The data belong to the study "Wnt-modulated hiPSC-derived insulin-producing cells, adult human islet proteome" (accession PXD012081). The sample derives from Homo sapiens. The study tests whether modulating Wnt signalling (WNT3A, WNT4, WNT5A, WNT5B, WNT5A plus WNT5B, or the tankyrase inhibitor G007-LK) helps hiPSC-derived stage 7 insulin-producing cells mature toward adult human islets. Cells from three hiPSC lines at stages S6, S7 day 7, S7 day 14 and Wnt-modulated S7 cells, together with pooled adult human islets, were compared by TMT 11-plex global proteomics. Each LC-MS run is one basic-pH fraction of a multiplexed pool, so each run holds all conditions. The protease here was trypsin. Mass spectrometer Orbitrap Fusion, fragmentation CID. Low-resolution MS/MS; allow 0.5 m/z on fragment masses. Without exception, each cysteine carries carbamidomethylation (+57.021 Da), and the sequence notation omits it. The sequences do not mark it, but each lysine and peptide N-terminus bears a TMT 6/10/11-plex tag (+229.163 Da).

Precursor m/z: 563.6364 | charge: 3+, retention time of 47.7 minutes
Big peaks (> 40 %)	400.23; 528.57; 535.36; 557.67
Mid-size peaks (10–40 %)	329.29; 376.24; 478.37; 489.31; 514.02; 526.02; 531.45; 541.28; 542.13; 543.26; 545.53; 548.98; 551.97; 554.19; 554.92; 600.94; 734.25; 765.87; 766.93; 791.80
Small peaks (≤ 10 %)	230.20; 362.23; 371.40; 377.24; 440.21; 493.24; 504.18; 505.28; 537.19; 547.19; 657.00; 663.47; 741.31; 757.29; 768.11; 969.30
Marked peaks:
- y4²⁺, 371.40
- y1, 376.24
- y1 isotope, 377.24
- y6²⁺, 478.37
- y2, 489.31
- y7²⁺, 535.36
- prec-H2O³⁺, 557.67
- y9-H2O²⁺ or b9²⁺, 657.00
- b4, 734.25
- y4, 741.31
Rank 1: EMEDTLN[+0.9840]HLK
Probability: 90%
PTMs: deamidation on N7 | Elemental formula: C67[13C]8H123N15[15N]2O24S | Calculated monoisotopic mass: 1687.8857 Da | Error: +1.0 ppm | Bond coverage: 5 of 9 | Protein: Insulin-like growth factor-binding protein 3 (IGFBP3, P17936) | Protein's organism: Homo sapiens | Residues whose order the peaks leave open: E1-E3, T5-L6, N7-H8